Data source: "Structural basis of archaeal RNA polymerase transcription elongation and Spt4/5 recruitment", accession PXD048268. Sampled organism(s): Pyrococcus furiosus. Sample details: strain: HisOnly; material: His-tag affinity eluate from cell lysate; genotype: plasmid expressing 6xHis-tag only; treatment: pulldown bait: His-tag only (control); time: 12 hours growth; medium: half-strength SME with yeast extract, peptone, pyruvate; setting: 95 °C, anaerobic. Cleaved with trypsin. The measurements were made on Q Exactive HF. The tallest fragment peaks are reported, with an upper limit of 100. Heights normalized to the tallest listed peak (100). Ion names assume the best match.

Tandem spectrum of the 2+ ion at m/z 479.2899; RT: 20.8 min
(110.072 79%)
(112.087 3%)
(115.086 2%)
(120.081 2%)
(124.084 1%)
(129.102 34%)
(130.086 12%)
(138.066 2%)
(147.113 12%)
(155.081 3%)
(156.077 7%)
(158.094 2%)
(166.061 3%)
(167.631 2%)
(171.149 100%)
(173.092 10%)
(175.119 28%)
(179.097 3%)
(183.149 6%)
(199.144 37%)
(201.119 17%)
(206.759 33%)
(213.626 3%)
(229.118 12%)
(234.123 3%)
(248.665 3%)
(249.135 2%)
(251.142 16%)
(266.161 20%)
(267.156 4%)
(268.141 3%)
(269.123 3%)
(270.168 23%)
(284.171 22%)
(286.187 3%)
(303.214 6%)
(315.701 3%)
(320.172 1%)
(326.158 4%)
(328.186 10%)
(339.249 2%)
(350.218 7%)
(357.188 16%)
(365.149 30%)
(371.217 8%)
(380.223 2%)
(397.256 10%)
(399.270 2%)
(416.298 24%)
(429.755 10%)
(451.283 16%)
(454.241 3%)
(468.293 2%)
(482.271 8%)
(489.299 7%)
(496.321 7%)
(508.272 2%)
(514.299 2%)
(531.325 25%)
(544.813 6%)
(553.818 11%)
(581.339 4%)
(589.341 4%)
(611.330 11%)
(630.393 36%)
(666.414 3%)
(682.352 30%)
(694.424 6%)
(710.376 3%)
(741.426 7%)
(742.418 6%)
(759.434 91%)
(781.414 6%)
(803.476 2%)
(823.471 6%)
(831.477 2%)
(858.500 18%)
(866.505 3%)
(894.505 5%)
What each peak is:
mz,ion
112.087,immonium R-NH3
158.094,y1-NH3
171.149,a2
175.119,y1
199.144,b2
229.118,int VE
286.187,y2-NH3
303.214,y2
315.701,y5++
328.186,b3
371.217,y6-H2O++
380.223,y6++
399.270,y3-NH3
416.298,y3
429.755,y7++
514.299,y4-NH3
531.325,y4
630.393,y5
741.426,y6-H2O
759.434,y6
858.500,y7
Proposed peptides:
#1 VVEVDLKR (99%)
Chemical formula: C42H76N12O13
Calculated monoisotopic mass: 956.5655 Da
Error: -0.2 ppm
Intensity explained: 44%
Backbone bonds with an ion: 7 of 7
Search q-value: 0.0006
Source protein: Large ribosomal subunit protein uL24 (rpl24, Q8U010)
Location: 66-73
Organism: Pyrococcus furiosus
Measured neutral mass: 956.565 Da
Residues the ladder does not order: none